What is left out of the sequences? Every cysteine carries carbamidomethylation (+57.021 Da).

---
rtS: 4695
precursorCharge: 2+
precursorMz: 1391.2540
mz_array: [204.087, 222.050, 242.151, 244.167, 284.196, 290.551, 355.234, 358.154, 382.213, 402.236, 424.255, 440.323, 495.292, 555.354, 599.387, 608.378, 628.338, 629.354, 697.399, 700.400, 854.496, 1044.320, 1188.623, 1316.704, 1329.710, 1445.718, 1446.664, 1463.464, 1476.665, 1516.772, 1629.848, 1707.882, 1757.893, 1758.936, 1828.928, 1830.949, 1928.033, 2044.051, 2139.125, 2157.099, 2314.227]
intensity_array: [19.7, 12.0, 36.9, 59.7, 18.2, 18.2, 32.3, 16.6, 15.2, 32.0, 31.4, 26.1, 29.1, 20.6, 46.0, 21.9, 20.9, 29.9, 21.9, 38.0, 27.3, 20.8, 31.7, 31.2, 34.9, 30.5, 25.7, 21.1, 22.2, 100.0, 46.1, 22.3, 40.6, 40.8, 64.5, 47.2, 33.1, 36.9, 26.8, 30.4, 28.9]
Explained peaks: 244.167 is y_2 +PK | 402.236 is y_4 +SA | 629.354 is y_6 +NL | 700.400 is y_7 +A | 1188.623 is y_12 | 1316.704 is y_13 +Q | 1445.718 is y_14 +E | 1516.772 is y_15 +A | 1629.848 is y_16 +I | 1757.893 is y_17 +Q | 1828.928 is y_18 +A | 1928.033 is y_19 +V | 2314.227 is y_23 | 284.196 is b_3 +LLG | 355.234 is b_4 +A | 555.354 is b_6 +LS | 854.496 is b_9 +ALD | 2139.125 is y_21-NH3 | 608.378 is b_7-H2O | 242.151 is int(QI)
ID: LLGALSALDVAQIAEQSNTSVANLSAPK (confidence 0.99)
Modifications: none
Calculated mass: 2780.4920 Da
Precursor mass error: +0.5 ppm
Share of listed intensity explained: 57%
Backbone bonds with an ion: 16 of 27
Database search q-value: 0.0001

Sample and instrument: The proteins had been digested by trypsin. Fragmented using HCD.